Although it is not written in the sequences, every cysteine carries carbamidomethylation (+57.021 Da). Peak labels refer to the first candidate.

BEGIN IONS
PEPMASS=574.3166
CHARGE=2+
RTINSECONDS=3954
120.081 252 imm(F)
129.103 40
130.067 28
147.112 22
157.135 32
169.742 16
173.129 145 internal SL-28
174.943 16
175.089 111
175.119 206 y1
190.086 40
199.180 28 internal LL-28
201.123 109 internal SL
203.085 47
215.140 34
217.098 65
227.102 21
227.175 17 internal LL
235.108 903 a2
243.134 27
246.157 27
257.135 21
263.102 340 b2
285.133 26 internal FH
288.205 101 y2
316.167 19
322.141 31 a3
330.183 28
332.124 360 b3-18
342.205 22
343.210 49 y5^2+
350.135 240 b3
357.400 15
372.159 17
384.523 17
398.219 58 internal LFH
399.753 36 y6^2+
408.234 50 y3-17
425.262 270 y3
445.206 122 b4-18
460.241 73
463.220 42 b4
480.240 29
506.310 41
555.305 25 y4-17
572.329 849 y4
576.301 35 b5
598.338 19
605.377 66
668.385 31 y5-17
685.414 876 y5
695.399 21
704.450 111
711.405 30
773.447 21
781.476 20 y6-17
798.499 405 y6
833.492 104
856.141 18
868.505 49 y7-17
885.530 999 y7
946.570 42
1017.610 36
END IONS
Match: DFSLLFHIR
Assignment confidence: 0.99
Mods: none | Theoretical neutral mass: 1146.6186 Da | Matched intensity: 84% | Cleavages seen: 7 of 8 | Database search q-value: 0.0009 | From protein: Collagen alpha-1(XVIII) chain (COL18A1, P39060) | Organism: Homo sapiens | Residues the ladder does not order: D1-F2

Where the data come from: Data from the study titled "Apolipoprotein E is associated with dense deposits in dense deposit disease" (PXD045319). Material from Homo sapiens was analysed. Experimental condition: material: laser-microdissected glomeruli (FFPE kidney biopsy). Proteolysis: trypsin.